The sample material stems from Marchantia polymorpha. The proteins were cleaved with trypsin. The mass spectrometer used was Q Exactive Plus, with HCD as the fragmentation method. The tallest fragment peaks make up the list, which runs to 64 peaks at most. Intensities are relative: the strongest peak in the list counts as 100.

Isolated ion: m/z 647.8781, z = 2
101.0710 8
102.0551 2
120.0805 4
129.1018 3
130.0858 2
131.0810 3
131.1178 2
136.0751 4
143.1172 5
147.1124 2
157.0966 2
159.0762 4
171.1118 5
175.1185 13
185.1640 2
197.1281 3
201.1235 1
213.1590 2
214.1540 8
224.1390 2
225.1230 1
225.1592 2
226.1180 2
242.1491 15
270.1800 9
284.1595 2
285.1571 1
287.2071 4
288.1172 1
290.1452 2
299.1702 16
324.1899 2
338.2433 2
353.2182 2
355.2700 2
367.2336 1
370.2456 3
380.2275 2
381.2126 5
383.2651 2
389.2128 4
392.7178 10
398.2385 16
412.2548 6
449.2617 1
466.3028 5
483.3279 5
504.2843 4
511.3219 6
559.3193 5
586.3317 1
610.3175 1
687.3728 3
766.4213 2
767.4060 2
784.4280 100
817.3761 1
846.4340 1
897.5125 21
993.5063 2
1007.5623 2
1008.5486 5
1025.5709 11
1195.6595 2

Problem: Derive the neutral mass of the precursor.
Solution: The calculation (m/z − 1.00728) × 2 returns 1293.742 Da.

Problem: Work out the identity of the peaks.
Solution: y1 +R = 175.1185 | y2 +D = 290.1452 | y3 +V = 389.2128 | y5 +GI = 559.3193 | y6 +Q = 687.3728 | y7 +P = 784.4280 | y7(2+) = 392.7178 | y8 +L = 897.5125 | y8(2+) = 449.2617 | y9 +Q = 1025.5709 | b2 +VG = 157.0966 | b3 +I = 270.1800 | b4 +Q = 398.2385 | b5 +L = 511.3219 | y7-H2O = 766.4213 | y7-NH3 = 767.4060 | y9-H2O = 1007.5623 | y9-NH3 = 1008.5486 | y9-H2O(2+) = 504.2843 | b4-H2O = 380.2275 | b4-NH3 = 381.2126 | a2 = 129.1018 | a4 = 370.2456 | a5 = 483.3279 | GI-CO internal = 143.1172 | GI internal = 171.1118 | IV-CO internal = 185.1640 | IV internal = 213.1590 | IQ-CO internal = 214.1540 | PQ internal = 226.1180 | IQ internal = 242.1491 | GIQ internal = 299.1702 | GIQL internal = 412.2548 | PQGIVD internal = 610.3175 | imm. Q = 101.0710

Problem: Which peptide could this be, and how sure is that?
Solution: VGIQLPQGIVDR
Confidence in the match: 99%

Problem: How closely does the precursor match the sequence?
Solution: The computed m/z is 647.8775; the error is therefore +0.9 ppm.

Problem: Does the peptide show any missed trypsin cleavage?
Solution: Missed cleavages: none.

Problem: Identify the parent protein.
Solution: Glycosyltransferase (AXG93_2712s1000, A0A176VLZ7), residues 393 to 404.